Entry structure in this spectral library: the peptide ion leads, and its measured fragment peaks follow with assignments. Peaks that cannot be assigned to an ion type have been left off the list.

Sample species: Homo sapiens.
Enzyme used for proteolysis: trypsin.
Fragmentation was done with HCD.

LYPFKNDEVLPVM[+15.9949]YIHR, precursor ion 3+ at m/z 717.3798
-----
120.082 = 4 F immonium
136.076 = 43 Y immonium
169.134 = 9 internal PV-CO
175.120 = 17 y1
197.130 = 8 internal PV
249.161 = 61 a2
277.155 = 14 b2
312.180 = 9 y2
344.165 = 9 internal PVM[+15.9949]
373.226 = 3 internal PFK
425.264 = 10 y3
434.247 = 9 y7-CH4SO 2+
466.247 = 64 y7 2+
522.787 = 11 y8 2+
588.324 = 14 y4
625.331 = 25 y15 3+
711.376 = 3 prec-H2O 3+
731.337 = 18 internal PFKNDE
735.366 = 17 y5
834.435 = 9 y6
867.487 = 55 y7-CH4SO
905.494 = 8 y15-CH4SO 2+
931.485 = 100 y7
937.488 = 29 y15 2+
937.989 = 41 y15 2+ iso1
980.569 = 4 y8-CH4SO
1044.571 = 13 y8
1106.563 = 25 b9
1143.650 = 4 y9
1219.642 = 12 b10
-----
Certainty: 99%